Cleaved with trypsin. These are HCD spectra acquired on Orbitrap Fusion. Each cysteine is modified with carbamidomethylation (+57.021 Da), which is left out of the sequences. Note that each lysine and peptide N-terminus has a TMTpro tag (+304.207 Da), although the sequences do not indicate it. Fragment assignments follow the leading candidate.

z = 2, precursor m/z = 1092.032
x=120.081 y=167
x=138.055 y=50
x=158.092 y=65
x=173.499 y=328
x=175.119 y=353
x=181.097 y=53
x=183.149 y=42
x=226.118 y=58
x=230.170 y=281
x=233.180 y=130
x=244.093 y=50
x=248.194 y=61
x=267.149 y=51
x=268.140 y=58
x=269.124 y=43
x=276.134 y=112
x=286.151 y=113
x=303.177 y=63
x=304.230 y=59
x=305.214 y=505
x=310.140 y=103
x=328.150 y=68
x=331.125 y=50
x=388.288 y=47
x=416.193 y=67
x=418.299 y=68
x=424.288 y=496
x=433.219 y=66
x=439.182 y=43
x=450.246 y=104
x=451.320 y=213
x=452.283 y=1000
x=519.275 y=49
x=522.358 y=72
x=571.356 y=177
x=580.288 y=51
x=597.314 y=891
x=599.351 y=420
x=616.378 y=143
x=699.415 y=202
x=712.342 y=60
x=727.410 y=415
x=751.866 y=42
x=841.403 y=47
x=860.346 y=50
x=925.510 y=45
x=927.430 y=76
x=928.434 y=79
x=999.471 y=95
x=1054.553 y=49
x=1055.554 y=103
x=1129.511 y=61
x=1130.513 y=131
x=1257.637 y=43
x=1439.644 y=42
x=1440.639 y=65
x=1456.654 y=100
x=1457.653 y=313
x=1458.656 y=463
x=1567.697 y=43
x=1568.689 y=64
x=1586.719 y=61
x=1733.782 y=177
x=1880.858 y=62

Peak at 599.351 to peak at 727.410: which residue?
The peaks are 128.059 apart, matching glutamine (Q) with residue mass 128.059.

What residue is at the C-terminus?
Arginine, symbol R.

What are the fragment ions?
175.119 [y1], 303.177 [y2], 450.246 [y3], 597.314 [y4], 712.342 [y5], 927.430 [y7], 1129.511 [y9], 1456.654 [y12], 452.283 [b1], 599.351 [b2], 727.410 [b3], 925.510 [b5], 1054.553 [b6], 158.092 [y1-NH3], 286.151 [y2-NH3], 433.219 [y3-NH3], 580.288 [y4-NH3], 1567.697 [y13-NH3], 424.288 [a1], 571.356 [a2], 699.415 [a3], 226.118 [int QP], 244.093 [int QD], 276.134 [int FQ], 310.140 [int PTE-H2O], 328.150 [int PTE], 331.125 [int SQD], 120.081 [imm. F], 305.214 [whole tag], 928.434 [y7 isotope], 1568.689 [y13-NH3 isotope]

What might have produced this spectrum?
FFQPTEMASQDFFQR (probable, 95%) or FFQPTEM(ox)AAQDFFQR (outside chance, 5%)
The fragments do not clearly separate these candidates.